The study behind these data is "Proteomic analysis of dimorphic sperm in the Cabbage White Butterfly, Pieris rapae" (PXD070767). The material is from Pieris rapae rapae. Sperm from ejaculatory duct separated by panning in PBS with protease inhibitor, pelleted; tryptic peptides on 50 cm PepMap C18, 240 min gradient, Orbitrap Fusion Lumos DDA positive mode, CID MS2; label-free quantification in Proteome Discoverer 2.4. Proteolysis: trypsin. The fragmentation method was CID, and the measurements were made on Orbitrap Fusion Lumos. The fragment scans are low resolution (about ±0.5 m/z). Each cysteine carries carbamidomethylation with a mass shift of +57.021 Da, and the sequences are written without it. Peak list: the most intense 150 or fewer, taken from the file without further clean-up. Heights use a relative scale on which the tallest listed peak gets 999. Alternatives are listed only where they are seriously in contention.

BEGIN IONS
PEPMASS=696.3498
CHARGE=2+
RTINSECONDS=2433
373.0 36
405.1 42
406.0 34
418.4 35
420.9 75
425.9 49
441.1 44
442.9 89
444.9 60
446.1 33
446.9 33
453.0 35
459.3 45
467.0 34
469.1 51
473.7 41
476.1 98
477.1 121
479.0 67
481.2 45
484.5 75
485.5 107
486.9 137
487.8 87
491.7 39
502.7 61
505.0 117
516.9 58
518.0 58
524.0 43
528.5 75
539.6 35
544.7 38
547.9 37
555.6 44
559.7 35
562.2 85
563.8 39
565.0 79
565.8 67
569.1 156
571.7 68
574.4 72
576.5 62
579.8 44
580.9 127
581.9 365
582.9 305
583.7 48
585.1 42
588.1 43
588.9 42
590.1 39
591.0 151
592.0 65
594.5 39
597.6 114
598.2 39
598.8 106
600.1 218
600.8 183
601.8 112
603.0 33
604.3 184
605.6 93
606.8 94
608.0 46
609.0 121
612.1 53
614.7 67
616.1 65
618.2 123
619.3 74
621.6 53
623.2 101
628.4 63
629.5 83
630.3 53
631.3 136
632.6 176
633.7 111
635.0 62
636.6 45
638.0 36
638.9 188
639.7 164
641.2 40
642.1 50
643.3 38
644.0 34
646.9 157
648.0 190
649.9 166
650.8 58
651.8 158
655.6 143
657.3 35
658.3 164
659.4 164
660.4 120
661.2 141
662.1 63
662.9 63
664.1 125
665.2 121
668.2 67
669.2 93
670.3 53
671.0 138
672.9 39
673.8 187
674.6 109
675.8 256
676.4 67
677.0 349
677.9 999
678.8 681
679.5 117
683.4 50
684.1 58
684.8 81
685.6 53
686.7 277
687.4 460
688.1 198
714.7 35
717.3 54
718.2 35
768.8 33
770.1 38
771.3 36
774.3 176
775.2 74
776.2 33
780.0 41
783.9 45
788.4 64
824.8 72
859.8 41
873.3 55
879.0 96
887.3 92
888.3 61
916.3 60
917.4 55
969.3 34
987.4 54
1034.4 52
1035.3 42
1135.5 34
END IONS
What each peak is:
405.1 y(4)
476.1 y(5)
604.3 y(6)
618.2 b(6)
657.3 b(7)-H2O
658.3 b(7)-NH3
687.4 prec-H2O^2+
774.3 y(8)
775.2 y(8) isotope
788.4 b(8)
887.3 y(9)
888.3 y(9) isotope
987.4 b(10)
1135.5 y(11)
First choice: AGQTM[+15.9949]IGLQAGSNK
Probability: 99%
Mods: oxidation on M5 | Calculated monoisotopic mass: 1390.6875 Da | Error: -1.7 ppm | Cleavages seen: 6 of 13 | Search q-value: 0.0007 | Neutral mass: 1390.685 Da | Order not shown by the fragments: A1-Q3, T4-M5, G7-L8, G11-K14